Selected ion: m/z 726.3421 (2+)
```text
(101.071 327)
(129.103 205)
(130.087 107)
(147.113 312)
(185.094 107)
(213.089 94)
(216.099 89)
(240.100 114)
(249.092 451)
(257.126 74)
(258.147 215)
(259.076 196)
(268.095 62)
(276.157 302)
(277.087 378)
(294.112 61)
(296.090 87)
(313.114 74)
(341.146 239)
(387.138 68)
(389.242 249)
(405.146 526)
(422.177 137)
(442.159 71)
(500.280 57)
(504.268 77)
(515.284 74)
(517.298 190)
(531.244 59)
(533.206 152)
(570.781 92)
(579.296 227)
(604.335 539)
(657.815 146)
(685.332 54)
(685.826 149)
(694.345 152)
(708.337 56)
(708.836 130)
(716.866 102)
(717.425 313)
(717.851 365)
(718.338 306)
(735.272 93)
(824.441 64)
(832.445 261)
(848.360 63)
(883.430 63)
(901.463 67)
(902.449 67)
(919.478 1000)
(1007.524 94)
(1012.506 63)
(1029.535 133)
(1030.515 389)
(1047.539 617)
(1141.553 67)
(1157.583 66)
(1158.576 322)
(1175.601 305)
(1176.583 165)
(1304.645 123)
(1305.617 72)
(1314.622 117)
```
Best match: M(ox)EQQSDLSQIEK
How sure: 0.99
Other candidates: none close
Elemental formula: C58H98N16O25S
Calculated monoisotopic mass: 1450.6610 Da
Precursor error: +6.0 ppm
Backbone bonds with an ion: 11 of 11
Protein match: Small ribosomal subunit protein uS5 (rpsE, A0A4P6HNS7)
Location: 1-12
Precursor neutral mass: 1450.670 Da
Residues the ladder does not order: none
Peak labels: 101.071 (imm(Q)), 129.103 (y1-H2O), 130.087 (y1-NH3), 147.113 (y1), 213.089 (b2-CH4SO), 216.099 (int. QS), 249.092 (a2), 257.126 (int. QQ), 258.147 (y2-H2O), 259.076 (b2-H2O), 276.157 (y2), 277.087 (b2), 341.146 (b3-CH4SO), 387.138 (b3-H2O), 389.242 (y3), 405.146 (b3), 500.280 (y4-NH3), 517.298 (y4), 533.206 (b4), 579.296 (y10-H2O²⁺), 604.335 (y5), 694.345 (parent-CH4SO²⁺), 717.425 (y6), 735.272 (b6), 832.445 (y7), 848.360 (b7), 901.463 (y8-H2O), 902.449 (y8-NH3), 919.478 (y8), 1029.535 (y9-H2O), 1030.515 (y9-NH3), 1047.539 (y9), 1157.583 (y10-H2O), 1158.576 (y10-NH3), 1175.601 (y10), 1304.645 (y11)

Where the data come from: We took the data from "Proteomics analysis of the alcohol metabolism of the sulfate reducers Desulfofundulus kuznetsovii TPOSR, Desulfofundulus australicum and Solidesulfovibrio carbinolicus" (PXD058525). Experimental condition: material: cells; genotype: wild type; treatment: electron donor: ethanol; dose: 20 mM; medium: sulfate basal medium with cobalt and vitamin B12; time: mid-exponential phase. The digesting enzyme was trypsin. The instrument was Orbitrap Exploris 480, and the fragmentation method was HCD.